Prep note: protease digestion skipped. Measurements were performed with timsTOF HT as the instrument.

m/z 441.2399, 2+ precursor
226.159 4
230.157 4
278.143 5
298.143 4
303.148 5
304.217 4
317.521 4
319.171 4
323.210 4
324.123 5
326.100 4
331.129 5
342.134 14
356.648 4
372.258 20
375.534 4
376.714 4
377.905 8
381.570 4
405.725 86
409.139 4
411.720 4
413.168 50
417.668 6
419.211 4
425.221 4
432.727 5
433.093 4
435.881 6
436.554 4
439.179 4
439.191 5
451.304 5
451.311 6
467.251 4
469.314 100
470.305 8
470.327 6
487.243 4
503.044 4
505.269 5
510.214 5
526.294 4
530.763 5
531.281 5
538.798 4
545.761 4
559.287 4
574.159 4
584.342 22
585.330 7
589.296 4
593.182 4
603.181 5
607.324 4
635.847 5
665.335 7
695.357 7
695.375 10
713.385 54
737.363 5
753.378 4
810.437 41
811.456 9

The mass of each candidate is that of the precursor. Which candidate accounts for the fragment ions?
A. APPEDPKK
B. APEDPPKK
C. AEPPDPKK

(B)
b and y ion matches: 5 for A, 8 for B and 6 for C.

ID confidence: 0.99
Matched peaks: 469.314: y(4) | 405.725: y(7)^2+ | 713.385: y(6) | 413.168: b(4) | 810.437: y(7) | 584.342: y(5) | 372.258: y(3) | 695.375: y(6)-H2O | 432.727: precursor-NH3^2+ | 451.304: y(4)-H2O | 323.210: int(PPK) | 298.143: b(3)